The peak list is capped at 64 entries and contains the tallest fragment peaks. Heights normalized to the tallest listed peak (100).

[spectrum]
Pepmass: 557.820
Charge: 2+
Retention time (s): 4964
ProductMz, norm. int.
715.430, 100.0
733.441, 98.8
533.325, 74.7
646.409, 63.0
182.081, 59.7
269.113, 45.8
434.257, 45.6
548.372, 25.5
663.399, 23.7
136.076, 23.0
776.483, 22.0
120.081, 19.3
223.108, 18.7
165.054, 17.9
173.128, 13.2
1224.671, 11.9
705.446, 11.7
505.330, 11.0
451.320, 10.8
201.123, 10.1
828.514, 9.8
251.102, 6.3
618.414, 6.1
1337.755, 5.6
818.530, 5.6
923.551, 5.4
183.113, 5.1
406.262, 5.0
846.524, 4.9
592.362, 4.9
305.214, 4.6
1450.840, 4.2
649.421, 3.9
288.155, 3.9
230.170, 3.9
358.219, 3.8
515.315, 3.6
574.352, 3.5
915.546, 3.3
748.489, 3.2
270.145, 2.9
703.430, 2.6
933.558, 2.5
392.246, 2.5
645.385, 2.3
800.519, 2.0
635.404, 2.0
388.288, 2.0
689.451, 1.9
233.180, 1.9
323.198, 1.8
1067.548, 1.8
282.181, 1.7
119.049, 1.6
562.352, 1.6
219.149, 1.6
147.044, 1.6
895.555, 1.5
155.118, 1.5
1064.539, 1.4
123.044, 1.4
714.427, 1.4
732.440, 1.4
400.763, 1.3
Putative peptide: [TMTpro]-EVLSISY (prob. 99%)
PTMs: a TMTpro tag on the N-terminus
Molecular formula: C45[13C]7H84N8[15N]2O16
Matched intensity: 73%
Bond coverage: 6 of 6
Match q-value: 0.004
Neutral mass: 1113.625 Da
Termini: one end was not made by the enzyme
Stretches of unproven order: none
Labelled peaks: 182.08 [y1], 269.11 [y2], 434.26 [b1], 533.33 [b2], 646.41 [b3], 733.44 [b4], 846.52 [b5], 933.56 [b6], 251.10 [y2-H2O], 515.32 [b2-H2O], 715.43 [b4-H2O], 828.51 [b5-H2O], 915.55 [b6-H2O], 406.26 [a1], 505.33 [a2], 618.41 [a3], 705.45 [a4], 818.53 [a5], 173.13 [internal LS-CO], 183.11 [internal LS-H2O], 201.12 [internal LS], 270.15 [internal SIS-H2O], 288.16 [internal SIS], 136.08 [imm. Y], 305.21 [tag ion]

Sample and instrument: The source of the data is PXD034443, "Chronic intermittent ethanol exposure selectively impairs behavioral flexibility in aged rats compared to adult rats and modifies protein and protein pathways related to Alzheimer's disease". The specimen is from Rattus norvegicus. Conditions of this sample: material: hippocampus; time: aged (70 weeks old at start); tmt mix: ethanol gavage and water gavage rats; fraction: 24. Peptides were generated by digestion with trypsin. Tandem mass spectra were obtained on Q Exactive HF.